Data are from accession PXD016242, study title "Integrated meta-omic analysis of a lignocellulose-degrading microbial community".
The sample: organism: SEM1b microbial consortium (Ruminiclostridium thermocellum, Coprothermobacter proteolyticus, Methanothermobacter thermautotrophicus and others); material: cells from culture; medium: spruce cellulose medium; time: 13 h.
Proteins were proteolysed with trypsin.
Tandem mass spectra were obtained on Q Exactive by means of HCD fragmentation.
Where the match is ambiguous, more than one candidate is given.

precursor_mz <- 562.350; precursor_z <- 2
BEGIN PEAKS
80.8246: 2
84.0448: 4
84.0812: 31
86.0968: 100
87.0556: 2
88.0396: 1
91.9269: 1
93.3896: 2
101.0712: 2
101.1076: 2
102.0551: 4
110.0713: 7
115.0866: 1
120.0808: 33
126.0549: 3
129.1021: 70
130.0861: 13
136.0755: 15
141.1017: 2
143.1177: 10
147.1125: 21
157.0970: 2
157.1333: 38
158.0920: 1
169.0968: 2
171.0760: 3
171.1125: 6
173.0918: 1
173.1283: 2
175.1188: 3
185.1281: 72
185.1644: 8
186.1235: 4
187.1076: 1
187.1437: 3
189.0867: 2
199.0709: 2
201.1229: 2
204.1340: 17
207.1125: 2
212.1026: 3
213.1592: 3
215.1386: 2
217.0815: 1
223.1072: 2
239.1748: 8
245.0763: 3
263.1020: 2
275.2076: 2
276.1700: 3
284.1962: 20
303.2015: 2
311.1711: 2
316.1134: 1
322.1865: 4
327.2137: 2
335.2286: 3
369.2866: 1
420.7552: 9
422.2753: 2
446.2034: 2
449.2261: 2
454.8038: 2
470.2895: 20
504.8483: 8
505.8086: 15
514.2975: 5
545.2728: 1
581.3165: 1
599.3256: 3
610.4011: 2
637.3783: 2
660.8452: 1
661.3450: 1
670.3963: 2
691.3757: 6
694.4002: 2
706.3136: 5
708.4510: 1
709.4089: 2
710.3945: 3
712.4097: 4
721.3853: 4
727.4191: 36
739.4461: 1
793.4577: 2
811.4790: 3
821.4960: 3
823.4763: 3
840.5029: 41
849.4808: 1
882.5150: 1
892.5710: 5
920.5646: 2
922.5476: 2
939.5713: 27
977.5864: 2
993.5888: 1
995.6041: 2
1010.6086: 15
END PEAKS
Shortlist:
  IAVIGRPNVGK: 75%
  something else: 25%
Measured neutral mass: 1122.685 Da
Peaks accounted for: 84.0812: imm. K-NH3, 86.0968: imm. L/I, 87.0556: imm. N, 101.1076: imm. K, 129.1021: y1-H2O, 130.0861: y1-NH3, 143.1177: int AV-CO, 147.1125: y1, 157.0970: int VG, 157.1333: a2, 171.1125: int AV, 185.1281: b2, 185.1644: int VI-CO, 186.1235: y2-H2O, 187.1076: y2-NH3, 204.1340: y2, 212.1026: int PN, 213.1592: int VI, 284.1962: b3, 303.2015: y3, 311.1711: int PNV, 327.2137: int IGR, 420.7552: y8^2+, 470.2895: y9^2+, 505.8086: y10^2+, 514.2975: y5, 610.4011: b6, 670.3963: y6, 710.3945: y7-NH3, 727.4191: y7, 821.4960: b8, 823.4763: y8-NH3, 840.5029: y8, 892.5710: a9, 920.5646: b9, 922.5476: y9-NH3, 939.5713: y9, 977.5864: b10, 993.5888: y10-NH3, 1010.6086: y10